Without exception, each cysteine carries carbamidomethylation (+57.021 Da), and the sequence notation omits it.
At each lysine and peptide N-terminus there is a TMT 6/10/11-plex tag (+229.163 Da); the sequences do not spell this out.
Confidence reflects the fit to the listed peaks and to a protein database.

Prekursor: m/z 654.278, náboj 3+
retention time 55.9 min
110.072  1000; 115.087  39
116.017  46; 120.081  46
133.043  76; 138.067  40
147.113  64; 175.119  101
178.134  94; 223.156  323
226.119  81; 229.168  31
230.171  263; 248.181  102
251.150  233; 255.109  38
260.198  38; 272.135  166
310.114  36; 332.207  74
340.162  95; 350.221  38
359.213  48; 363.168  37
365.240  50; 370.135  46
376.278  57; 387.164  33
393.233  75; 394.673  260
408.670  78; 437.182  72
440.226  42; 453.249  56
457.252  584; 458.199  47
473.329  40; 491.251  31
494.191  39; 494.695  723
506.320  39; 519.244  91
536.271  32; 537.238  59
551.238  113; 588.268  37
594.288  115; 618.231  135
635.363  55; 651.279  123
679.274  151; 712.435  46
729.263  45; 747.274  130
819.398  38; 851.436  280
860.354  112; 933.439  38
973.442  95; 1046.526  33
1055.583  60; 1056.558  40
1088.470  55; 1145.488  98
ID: ECCHGDLLECADD(-h2o)R
Confidence: good, 90%
Mods: dehydration on D13
Intensity explained: 53%
Cleavages seen: 13 of 13
Neutral mass: 1959.812 Da
Order not fixed by the main ion series: none
Ions assigned: 110.072: imm(H), 133.043: imm(C(cam)), 175.119: y1+, 230.171: cleaved tag, 255.109: y2-NH3+, 272.135: y2+, 310.114: int(HGD), 359.213: b1+, 370.135: y3-NH3+, 387.164: y3+, 408.670: b4++, 437.182: b5++, 458.199: y4+, 491.251: a2+, 494.695: b6++, 519.244: b2+, 551.238: b7++, 618.231: y5+, 651.279: a3+, 679.274: b3+, 729.263: y6-H2O+, 747.274: y6+, 860.354: y7+, 973.442: y8+, 1088.470: y9+, 1145.488: y10+

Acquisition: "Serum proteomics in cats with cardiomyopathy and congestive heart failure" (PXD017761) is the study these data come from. The sample originates from Felis catus. Protease used: trypsin. MS used: Q Exactive.